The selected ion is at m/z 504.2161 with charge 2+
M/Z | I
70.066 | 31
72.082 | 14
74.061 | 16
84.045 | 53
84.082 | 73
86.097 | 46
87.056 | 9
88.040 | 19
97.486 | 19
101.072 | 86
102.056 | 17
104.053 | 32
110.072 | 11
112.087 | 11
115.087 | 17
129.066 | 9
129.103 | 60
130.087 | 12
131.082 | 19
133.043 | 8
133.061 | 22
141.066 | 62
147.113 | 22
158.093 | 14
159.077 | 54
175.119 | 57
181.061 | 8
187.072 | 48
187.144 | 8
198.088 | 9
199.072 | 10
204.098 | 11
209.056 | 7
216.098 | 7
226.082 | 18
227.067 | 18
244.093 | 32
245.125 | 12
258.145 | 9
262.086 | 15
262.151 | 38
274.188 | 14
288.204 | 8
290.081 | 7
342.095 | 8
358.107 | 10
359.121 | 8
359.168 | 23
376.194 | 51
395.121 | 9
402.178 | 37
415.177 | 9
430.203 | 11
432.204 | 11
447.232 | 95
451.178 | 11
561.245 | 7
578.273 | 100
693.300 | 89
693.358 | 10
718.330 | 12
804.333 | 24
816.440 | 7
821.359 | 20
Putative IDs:
- ADQDMANSR [very high]
Modified residues: none
Elemental formula: C37H62N14O17S
Intensity explained: 58%
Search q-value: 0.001
Observed mass: 1006.418 Da
Order not shown by the fragments: A1-D2
Fragment ions: {"immonium Q-NH3": 84.045, "immonium N": 87.056, "immonium D": 88.040, "immonium Q": 101.072, "immonium M": 104.053, "immonium R-NH3": 112.087, "y1-NH3": 158.093, "a2": 159.077, "y1": 175.119, "b2": 187.072, "DQ-CO internal": 216.098, "DQ internal": 244.093, "y2-NH3": 245.125, "y2": 262.151, "DQD internal": 359.121, "y3-NH3": 359.168, "y3": 376.194, "y7-H2O^2": 402.178, "y4-NH3": 430.203, "y4": 447.232, "y5-NH3": 561.245, "y5": 578.273, "y6": 693.300, "y7-NH3": 804.333, "y7": 821.359}

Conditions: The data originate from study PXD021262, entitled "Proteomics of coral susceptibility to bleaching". Conditions of this sample: organism: Montipora capitata; material: coral tissue and skeletal matrix. Digestion: trypsin. Instrument used: Q Exactive. Fragmentation used: HCD.